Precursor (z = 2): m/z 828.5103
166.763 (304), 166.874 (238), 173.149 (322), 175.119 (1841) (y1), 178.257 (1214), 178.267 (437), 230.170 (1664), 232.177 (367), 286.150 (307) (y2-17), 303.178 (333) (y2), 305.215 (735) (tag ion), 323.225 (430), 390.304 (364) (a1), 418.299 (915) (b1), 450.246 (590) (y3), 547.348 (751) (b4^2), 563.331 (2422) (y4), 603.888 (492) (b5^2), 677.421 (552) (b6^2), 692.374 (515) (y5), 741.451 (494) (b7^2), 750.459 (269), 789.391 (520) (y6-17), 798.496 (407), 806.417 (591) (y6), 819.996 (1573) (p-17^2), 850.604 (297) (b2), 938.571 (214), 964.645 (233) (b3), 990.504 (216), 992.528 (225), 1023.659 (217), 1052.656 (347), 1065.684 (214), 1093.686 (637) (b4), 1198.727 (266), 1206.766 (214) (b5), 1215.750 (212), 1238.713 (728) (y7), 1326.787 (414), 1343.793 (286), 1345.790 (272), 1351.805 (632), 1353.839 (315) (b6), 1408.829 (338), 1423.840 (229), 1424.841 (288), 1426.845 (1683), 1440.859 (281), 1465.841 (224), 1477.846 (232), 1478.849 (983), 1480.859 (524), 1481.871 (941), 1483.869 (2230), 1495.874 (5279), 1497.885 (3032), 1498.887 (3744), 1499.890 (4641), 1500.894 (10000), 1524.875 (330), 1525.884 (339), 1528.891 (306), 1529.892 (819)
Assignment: (tmtpro)-LK(tmtpro)NELFQR (high, 99%)
Modified residues: a TMTpro tag on the N-terminus and a TMTpro tag on K2
Molecular formula: C63[13C]14H128N16[15N]4O19
Share of listed intensity explained: 25%
Bond coverage: 7 of 7
Protein's organism: Mus musculus
Observed mass: 1655.006 Da

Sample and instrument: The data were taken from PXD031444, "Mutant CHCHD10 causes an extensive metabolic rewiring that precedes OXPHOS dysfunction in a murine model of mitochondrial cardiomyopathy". The sample originates from Mus musculus. Sample details: material: heart. Protease for the digest: trypsin. Peptides were fragmented with HCD and the spectra were recorded on Orbitrap Fusion Lumos.